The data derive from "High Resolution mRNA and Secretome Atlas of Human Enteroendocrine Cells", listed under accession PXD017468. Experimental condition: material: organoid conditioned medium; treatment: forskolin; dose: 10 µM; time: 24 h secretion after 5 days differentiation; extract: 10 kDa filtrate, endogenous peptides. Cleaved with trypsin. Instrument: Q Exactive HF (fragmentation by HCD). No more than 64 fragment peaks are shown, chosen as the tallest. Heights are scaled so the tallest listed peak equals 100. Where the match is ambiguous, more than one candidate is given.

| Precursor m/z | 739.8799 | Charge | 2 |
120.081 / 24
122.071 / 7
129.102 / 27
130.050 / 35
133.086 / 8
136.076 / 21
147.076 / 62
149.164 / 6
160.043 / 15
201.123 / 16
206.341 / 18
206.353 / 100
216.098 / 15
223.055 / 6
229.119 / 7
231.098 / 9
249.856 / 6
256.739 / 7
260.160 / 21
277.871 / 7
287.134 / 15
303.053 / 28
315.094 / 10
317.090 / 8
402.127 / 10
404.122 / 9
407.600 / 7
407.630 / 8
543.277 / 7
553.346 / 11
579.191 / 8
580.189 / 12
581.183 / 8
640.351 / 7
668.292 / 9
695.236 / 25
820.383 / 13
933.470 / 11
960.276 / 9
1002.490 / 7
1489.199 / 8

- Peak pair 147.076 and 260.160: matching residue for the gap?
  The gap is 113.084, which matches leucine or isoleucine (L/I), residue mass 113.084.

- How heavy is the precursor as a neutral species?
  That works out to 1477.745 Da: (m/z − 1.00728) × 2.

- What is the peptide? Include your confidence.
  DLDKANYLSQALQ 0.99

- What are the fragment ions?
  147.076 [y1] | 130.050 [y1-NH3] | 260.160 [y2] | 136.076 [immonium Y] | 201.123 [a2] | 287.134 [SQA internal] | 820.383 [b7] | 933.470 [b8] | 229.119 [b2] | 1002.490 [b9-H2O] | 543.277 [b5]